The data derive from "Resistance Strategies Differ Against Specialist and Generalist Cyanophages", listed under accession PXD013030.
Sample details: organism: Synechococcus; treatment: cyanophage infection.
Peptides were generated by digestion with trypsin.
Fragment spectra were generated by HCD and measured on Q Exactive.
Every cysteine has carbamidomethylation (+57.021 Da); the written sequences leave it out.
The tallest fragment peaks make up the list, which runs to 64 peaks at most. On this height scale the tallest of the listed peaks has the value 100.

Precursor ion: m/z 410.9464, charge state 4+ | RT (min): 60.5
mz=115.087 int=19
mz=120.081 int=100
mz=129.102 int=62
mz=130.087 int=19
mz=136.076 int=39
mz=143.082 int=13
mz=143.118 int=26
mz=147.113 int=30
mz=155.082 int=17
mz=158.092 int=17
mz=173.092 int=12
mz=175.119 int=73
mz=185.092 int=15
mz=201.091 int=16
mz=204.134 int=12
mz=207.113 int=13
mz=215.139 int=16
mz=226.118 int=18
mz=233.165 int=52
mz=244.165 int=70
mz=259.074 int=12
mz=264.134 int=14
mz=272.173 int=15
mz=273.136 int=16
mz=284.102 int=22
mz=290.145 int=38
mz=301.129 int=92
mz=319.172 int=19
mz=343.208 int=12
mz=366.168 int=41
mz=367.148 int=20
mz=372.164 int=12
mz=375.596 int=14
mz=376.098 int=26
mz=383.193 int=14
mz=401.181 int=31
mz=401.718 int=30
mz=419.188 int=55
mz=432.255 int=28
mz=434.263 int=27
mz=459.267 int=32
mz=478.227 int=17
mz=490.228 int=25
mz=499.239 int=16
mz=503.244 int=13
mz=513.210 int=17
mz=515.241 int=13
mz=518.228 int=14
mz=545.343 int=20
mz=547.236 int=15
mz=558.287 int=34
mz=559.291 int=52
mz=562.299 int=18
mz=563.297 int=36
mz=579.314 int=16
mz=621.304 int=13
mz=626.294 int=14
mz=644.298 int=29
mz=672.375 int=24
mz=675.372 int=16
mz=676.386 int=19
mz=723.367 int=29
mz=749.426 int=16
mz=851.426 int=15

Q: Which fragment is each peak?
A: y1 (175.119), y2 (290.145), y3 (419.188), y4 (490.228), y6 (644.298), b2 (301.129), b4 (513.210), b5 (626.294), b8 2+ (499.239), y1-NH3 (158.092), y3-H2O (401.181), y3-H2O 2+ (201.091), a2 (273.136), PGA internal (226.118), Y immonium (136.076)

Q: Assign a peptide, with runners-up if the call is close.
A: YHPDINKEPGAEDR (secure, 99%)

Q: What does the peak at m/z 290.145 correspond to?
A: m/z 290.145: y2, the last 2 residues (DR), charge 1+.

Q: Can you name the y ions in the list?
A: y1, y2, y3, y4 and y6.